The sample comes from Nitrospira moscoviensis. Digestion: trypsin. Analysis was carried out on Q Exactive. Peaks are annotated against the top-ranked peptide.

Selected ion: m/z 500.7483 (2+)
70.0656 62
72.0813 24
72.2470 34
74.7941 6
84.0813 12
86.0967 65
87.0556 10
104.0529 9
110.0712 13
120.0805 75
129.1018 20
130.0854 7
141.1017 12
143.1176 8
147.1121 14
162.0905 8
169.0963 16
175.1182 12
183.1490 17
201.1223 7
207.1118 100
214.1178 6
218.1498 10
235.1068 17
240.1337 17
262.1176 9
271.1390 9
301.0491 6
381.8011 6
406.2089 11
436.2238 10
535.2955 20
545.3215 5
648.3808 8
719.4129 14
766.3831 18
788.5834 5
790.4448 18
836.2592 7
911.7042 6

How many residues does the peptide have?
It has 9 residues.

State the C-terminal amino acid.
That is lysine (K).

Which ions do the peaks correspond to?
147.1121  y1
218.1498  y2
406.2089  y4
766.3831  y7
235.1068  b2
129.1018  y1-H2O
130.0854  y1-NH3
201.1223  y2-NH3
207.1118  a2
271.1390  internal-NVG
72.0813  immonium V
84.0813  immonium K-NH3
87.0556  immonium N
104.0529  immonium M
120.0805  immonium F

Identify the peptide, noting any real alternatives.
SFFNVGMAK (very high, 99%)